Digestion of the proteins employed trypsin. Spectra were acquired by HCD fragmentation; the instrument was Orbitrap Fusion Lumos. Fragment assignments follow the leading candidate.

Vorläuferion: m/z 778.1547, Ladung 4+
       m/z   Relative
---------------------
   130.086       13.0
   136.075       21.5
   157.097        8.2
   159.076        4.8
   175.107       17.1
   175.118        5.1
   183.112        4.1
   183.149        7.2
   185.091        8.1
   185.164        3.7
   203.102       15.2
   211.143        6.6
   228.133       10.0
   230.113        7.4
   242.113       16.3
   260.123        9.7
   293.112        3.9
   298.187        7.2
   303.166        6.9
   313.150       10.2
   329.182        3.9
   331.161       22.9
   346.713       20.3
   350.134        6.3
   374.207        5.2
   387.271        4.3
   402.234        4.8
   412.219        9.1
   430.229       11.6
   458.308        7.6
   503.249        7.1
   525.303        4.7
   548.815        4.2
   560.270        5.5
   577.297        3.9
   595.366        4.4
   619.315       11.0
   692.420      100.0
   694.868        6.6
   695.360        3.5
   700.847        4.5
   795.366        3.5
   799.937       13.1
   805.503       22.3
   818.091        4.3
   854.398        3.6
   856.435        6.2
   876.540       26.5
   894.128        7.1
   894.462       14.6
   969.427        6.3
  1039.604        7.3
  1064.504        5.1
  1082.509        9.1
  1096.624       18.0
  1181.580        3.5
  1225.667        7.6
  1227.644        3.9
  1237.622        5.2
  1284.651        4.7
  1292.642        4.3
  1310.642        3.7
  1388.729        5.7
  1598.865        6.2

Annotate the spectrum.
Imm-Y at 136.075; internal GV at 157.097; internal TG at 159.076; a2 at 175.107; y1 at 175.118; internal PI-CO at 183.149; b2-H2O at 185.091; b2 at 203.102; internal PI at 211.143; internal GAV at 228.133; internal TGA at 230.113; b3-H2O at 242.113; b3 at 260.123; internal YE at 293.112; y5++ at 298.187; a4 at 303.166; b4-H2O at 313.150; internal TGAV at 329.182; b4 at 331.161; y6++ at 346.713; internal YEG at 350.134; internal PIY at 374.207; y3 at 387.271; a5 at 402.234; b5-H2O at 412.219; b5 at 430.229; y4 at 458.308; internal PIYE at 503.249; b6-H2O at 525.303; y10++ at 548.815; internal PIYEG at 560.270; y5 at 595.366; y6 at 692.420; y12++ at 694.868; y14++ at 799.937; y7 at 805.503; y23+++ at 818.091; y24+++ at 856.435; y8 at 876.540; y25+++ at 894.128; y25+++ 13C at 894.462; y9 at 1039.604; y10 at 1096.624; y11 at 1225.667; y12 at 1388.729; y14 at 1598.865

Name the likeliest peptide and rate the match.
TTGAVLDSGDGVTHTVPIYEGYALPHAVLR (0.99)

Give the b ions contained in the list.
b2, b3, b4 and b5.